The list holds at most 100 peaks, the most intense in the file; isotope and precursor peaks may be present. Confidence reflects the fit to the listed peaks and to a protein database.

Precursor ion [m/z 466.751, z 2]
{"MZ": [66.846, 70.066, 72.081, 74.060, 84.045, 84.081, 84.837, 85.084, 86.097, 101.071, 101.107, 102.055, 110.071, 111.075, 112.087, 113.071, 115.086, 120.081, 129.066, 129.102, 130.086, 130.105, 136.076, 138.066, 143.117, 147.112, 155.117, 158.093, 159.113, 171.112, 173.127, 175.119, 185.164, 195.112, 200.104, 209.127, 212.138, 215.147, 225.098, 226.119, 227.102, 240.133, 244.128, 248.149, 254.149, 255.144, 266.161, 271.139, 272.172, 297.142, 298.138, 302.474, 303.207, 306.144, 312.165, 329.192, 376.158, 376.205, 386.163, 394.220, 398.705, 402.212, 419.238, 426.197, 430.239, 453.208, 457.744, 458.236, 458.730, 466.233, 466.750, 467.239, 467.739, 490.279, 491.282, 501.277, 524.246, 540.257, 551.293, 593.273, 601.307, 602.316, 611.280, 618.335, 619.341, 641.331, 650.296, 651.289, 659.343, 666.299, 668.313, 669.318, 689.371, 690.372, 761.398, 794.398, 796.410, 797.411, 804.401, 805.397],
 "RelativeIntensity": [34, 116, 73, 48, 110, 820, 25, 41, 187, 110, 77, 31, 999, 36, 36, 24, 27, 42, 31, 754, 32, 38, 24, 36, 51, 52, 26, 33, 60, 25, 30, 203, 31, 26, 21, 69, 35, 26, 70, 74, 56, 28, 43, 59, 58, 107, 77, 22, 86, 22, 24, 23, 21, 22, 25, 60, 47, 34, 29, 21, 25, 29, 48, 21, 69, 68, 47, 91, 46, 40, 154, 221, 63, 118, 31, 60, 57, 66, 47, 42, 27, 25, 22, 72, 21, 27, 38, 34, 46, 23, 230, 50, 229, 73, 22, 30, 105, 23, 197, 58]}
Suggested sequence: KDAQAFPR
Confidence: 0.99
Modifications: none
Molecular formula: C41H65N13O12
Bonds covered: 7 of 7
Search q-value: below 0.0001
Neutral mass: 931.487 Da
Residues whose order the peaks leave open: none
Ions assigned: 84.081 immonium K-NH3, 689.371 y_6, 175.119 y_1, 804.401 y_7, 466.750 prec^2, 490.279 y_4, 70.066 immonium P, 101.071 immonium Q, 84.045 immonium Q-NH3, 255.144 y_2-NH3, 458.236 prec-NH3^2, 272.172 y_2, 101.107 a_1, 226.119 b_2-H2O, 690.372 y_6+i, 618.335 y_5, 805.397 y_7+i, 227.102 b_2-NH3, 419.238 y_3, 457.744 prec-H2O^2, 244.128 b_2, 120.081 immonium F, 85.084 immonium K-NH3+i, 112.087 immonium R-NH3, 158.093 y_1-NH3, 491.282 y_4+i, 402.212 y_3-NH3, 601.307 y_5-NH3, 298.138 b_3-NH3, 271.139 internal AQA, 619.341 y_5+i, 426.197 b_4-NH3

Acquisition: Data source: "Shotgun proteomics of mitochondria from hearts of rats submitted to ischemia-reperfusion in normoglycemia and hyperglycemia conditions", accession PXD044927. The sample analysed here came from Rattus norvegicus. Conditions of this sample: material: cardiac mitochondria; treatment: ex vivo ischemia-reperfusion; medium: hyperglycemic Krebs-Henseleit buffer. Enzymatic digestion was performed using trypsin. Data were collected on Q Exactive HF.